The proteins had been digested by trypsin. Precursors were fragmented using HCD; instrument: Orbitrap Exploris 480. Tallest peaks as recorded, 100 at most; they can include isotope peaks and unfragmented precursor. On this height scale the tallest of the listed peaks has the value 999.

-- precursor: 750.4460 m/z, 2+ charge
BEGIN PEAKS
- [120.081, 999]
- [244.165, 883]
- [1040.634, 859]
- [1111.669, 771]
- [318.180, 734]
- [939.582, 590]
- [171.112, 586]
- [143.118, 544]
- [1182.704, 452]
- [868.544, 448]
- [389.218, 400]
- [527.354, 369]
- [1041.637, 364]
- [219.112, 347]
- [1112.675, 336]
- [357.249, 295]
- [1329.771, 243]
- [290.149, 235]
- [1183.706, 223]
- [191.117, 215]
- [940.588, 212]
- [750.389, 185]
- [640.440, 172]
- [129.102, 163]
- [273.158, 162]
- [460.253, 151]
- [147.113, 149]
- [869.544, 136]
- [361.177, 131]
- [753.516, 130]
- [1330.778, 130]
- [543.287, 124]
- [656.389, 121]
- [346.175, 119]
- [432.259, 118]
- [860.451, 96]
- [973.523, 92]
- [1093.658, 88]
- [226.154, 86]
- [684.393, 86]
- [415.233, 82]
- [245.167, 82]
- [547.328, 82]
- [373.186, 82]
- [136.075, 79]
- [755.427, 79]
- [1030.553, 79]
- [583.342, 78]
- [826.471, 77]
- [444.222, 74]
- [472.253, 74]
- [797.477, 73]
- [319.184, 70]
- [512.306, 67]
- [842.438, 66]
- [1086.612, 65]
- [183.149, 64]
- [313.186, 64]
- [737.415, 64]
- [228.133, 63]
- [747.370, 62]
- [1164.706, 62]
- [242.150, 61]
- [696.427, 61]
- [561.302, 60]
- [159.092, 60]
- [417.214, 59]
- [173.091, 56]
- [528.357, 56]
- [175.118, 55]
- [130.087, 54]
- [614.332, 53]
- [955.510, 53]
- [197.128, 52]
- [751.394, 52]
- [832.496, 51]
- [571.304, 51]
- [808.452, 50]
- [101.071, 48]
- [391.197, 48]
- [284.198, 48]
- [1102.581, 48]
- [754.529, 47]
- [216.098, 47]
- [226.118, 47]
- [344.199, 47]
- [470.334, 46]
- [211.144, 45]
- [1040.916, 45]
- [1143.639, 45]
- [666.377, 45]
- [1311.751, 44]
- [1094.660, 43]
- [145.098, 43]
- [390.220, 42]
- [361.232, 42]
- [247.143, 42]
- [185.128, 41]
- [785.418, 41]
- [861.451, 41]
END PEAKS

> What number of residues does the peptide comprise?
15 residues long.

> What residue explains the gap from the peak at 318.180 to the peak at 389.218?
It works out to 71.038, which fits alanine (A) (residue mass 71.037).

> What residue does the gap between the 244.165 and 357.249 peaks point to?
The gap equals 113.084 and corresponds to leucine or isoleucine (L/I), which has a residue mass of 113.084.

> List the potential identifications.
AVFAATADLLGLLPK
Estimated probability: 99%
Alternatives: none

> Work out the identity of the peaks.
147.11	y1
244.17	y2
357.25	y3
470.33	y4
527.35	y5
640.44	y6
753.52	y7
868.54	y8
939.58	y9
1040.63	y10
1111.67	y11
1182.70	y12
1329.77	y13
171.11	b2
318.18	b3
389.22	b4
460.25	b5
561.30	b6
747.37	b8
860.45	b9
1030.55	b11
1143.64	b12
129.10	y1-H2O
130.09	y1-NH3
226.15	y2-H2O
512.31	y10-NH3 2+
1093.66	y11-H2O
547.33	y11-H2O 2+
1164.71	y12-H2O
583.34	y12-NH3 2+
656.39	y13-H2O 2+
543.29	b6-H2O
614.33	b7-H2O
842.44	b9-H2O
143.12	a2
432.26	a5
145.10	internal AT-CO
173.09	internal AT
183.15	internal LP-CO
191.12	internal FA-CO
211.14	internal LP
219.11	internal FA
247.14	internal VF
284.20	internal LLG
290.15	internal FAA
391.20	internal FAAT
120.08	Imm-F
245.17	y2 13C
319.18	b3 13C
390.22	b4 13C
528.36	y5 13C
861.45	b9 13C
869.54	y8 13C
940.59	y9 13C
1041.64	y10 13C
1094.66	y11-H2O 13C
1112.68	y11 13C
1183.71	y12 13C
1330.78	y13 13C

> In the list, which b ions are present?
b2, b3, b4, b5, b6, b8, b9, b11 and b12.